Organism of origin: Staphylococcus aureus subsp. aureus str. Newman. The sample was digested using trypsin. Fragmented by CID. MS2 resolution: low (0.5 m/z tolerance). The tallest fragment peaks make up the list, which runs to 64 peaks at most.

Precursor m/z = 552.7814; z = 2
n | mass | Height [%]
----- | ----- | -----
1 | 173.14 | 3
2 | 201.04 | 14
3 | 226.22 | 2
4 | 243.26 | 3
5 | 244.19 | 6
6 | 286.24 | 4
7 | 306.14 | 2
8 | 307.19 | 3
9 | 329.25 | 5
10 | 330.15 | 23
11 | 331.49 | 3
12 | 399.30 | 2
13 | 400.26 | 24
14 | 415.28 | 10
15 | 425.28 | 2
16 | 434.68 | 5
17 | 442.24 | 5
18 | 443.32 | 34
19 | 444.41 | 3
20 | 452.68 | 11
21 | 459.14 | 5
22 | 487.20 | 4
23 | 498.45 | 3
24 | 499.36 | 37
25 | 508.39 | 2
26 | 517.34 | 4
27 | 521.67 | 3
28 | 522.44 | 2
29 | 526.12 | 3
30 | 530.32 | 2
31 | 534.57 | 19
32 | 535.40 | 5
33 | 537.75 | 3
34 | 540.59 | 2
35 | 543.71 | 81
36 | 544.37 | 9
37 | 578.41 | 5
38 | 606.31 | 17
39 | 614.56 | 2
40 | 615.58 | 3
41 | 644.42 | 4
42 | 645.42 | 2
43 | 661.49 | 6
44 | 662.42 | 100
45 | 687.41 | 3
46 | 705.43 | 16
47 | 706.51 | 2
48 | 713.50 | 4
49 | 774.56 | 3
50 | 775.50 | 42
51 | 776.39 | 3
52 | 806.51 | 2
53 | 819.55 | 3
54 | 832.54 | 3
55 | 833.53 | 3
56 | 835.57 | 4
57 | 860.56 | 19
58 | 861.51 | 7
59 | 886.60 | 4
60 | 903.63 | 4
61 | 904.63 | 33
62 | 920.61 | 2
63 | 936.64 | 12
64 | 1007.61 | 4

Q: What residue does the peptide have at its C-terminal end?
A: That is arginine (R).

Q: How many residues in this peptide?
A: The peptide has 9 residues.

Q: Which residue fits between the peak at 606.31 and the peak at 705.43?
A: Between the peaks lies a gap of 99.12, matching valine (V), for which the residue mass is 99.07.

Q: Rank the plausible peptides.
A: {"AEEIYVNTR[+10.0083]": 0.99}

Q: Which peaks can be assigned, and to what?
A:
  662.42 y5
  543.71 p-H2O++
  775.50 y6
  499.36 y4
  443.32 b4
  904.63 y7
  400.26 y3
  330.15 b3
  606.31 b5
  705.43 b6
  201.04 b2
  452.68 y7++
  415.28 a4
  517.34 y8++
  886.60 y7-H2O
  644.42 y5-H2O
  286.24 y2
  819.55 b7
  687.41 b6-H2O
  173.14 a2
  776.39 y6 isotope
  444.41 b4 isotope
  920.61 b8
  706.51 b6 isotope
  425.28 b4-H2O